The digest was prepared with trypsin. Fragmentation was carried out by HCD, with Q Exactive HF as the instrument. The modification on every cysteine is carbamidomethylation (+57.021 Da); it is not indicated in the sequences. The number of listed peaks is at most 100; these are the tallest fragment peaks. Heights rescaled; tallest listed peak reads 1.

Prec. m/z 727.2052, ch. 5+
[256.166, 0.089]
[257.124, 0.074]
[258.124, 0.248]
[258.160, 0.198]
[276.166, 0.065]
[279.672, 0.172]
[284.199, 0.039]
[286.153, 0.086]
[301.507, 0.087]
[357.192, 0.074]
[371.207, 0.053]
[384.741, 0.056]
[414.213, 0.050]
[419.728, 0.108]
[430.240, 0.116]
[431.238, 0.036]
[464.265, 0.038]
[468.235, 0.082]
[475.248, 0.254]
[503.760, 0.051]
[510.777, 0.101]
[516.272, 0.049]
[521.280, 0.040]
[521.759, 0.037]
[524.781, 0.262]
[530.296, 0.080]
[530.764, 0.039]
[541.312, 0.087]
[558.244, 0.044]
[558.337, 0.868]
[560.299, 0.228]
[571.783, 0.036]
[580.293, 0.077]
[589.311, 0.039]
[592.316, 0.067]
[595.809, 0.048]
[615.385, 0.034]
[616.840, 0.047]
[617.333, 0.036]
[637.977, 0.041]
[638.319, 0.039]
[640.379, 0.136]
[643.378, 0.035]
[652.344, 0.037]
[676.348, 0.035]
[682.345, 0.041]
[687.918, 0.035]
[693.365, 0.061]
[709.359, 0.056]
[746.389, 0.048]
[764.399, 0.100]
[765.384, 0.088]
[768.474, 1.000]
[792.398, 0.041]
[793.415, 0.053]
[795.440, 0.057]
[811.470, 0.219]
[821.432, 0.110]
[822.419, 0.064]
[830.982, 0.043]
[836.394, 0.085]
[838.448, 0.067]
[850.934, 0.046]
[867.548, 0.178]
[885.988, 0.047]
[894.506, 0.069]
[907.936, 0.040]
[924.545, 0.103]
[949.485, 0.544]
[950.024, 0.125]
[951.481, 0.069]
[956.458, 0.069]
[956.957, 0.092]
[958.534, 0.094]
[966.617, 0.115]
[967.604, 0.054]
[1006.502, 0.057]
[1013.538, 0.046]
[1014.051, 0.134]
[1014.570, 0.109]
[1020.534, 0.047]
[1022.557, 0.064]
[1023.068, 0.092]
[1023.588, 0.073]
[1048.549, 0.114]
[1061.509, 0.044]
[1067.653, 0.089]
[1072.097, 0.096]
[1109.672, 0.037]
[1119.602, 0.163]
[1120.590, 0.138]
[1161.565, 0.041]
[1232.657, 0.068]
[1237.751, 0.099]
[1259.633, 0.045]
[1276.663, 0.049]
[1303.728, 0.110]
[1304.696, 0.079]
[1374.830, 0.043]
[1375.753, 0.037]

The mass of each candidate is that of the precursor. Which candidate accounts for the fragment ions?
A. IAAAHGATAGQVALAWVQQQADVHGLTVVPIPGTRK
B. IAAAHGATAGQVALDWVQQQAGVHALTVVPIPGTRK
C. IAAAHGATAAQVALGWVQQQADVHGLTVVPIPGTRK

A, IAAAHGATAGQVALAWVQQQADVHGLTVVPIPGTRK. Matched b and y ions: 30 for A, 22 for B and 21 for C.

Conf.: 99%
Matched peaks:
ion	m/z
b3	256.17
int(QQ)	257.12
int(AW)	258.12
int(WV-28)	258.16
y5^2	279.67
int(VAL)	284.20
int(WV)	286.15
int(AWV)	357.19
int(LAW)	371.21
y7^2	384.74
int(WVQ)	414.21
b5	464.27
b11^2	475.25
b12-17^2	516.27
b6	521.28
b12^2	524.78
y5-17	541.31
y5	558.34
b13^2	560.30
b7	592.32
b14^2	616.84
y13^2	687.92
b8	693.37
b9-18	746.39
b9	764.40
y7	768.47
b10	821.43
y8	867.55
y17-17^2	885.99
y17^2	894.51
b11	949.49
y18-17^2	950.02
y18^2	958.53
y9	966.62
b21-18^2	1013.54
y19-17^2	1014.05
b21^2	1022.56
b12	1048.55
y10	1067.65
y20^2	1072.10
b13	1119.60
b23-18^2	1120.59
b14	1232.66
y12	1237.75
b15	1303.73
y13	1374.83